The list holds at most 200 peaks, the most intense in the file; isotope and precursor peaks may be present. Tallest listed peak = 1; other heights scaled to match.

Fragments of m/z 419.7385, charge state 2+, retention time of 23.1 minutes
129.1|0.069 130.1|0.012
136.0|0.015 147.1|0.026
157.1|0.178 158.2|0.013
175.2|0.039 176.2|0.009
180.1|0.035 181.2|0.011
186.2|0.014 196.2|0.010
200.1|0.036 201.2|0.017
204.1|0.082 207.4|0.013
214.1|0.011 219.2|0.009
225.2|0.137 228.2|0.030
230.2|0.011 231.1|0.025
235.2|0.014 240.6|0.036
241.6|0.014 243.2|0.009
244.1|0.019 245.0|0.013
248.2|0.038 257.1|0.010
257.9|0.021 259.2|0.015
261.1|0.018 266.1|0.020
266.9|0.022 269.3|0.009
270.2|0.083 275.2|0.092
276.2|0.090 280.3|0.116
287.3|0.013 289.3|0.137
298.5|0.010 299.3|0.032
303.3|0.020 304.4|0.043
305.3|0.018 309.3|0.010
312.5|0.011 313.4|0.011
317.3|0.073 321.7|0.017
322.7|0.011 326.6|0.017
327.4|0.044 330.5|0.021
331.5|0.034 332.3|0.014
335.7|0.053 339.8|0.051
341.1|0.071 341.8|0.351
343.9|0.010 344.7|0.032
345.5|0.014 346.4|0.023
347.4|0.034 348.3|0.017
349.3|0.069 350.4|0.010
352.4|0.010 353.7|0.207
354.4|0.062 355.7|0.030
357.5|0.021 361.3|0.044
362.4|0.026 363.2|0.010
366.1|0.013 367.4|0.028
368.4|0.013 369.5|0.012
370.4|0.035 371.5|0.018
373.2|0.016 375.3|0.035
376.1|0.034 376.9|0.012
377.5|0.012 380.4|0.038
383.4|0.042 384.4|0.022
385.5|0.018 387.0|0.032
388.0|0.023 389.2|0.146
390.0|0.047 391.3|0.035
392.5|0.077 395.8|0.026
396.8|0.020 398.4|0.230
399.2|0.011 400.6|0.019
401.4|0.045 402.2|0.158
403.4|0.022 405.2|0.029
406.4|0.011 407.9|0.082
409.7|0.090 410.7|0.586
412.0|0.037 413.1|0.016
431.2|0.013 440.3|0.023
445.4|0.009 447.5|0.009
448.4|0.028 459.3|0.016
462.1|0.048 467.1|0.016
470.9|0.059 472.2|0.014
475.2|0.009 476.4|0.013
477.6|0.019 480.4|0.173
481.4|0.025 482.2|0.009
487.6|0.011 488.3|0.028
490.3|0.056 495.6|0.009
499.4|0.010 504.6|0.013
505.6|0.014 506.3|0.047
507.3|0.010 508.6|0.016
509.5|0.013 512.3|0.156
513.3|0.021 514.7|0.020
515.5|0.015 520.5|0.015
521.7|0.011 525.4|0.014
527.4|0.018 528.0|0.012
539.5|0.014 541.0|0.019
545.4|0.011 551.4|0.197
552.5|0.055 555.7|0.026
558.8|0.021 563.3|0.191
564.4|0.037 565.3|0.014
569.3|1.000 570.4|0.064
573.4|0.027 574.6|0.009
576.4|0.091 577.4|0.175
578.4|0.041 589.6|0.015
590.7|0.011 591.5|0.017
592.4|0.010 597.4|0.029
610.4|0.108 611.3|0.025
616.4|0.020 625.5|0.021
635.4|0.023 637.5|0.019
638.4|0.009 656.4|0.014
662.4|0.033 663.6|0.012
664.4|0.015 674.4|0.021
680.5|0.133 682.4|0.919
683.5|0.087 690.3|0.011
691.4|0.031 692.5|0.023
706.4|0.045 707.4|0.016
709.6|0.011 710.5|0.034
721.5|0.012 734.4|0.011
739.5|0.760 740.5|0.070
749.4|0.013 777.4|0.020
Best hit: VGLGYTTK
Estimated confidence: 0.99
Mods: none | Elemental formula: C38H63N9O12 | Precursor mass error: +3.4 ppm | Matched intensity: 43% | Backbone bonds with an ion: 7 of 7 | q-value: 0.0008 | Order taken from the database: none
Ions assigned: y1 = 147.1 | b2 = 157.1 | y2 = 248.2 | b3 = 270.2 | y6++ = 341.8 | y3 = 349.3 | y3 13C = 350.4 | p-H2O++ = 410.7 | b5 = 490.3 | y4 = 512.3 | y4 13C = 513.3 | a6 = 563.3 | y5 = 569.3 | y5 13C = 570.4 | y6 = 682.4 | y6 13C = 683.5 | y7 = 739.5 | y7 13C = 740.5

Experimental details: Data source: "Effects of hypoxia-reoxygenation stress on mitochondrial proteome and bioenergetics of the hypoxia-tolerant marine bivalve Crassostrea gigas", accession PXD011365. The sample under study is from Magallana gigas. Sample conditions: material: gill mitochondria. The digesting enzyme was trypsin. Fragmentation mode: CID. Expect fragment mass errors of up to 0.5 m/z.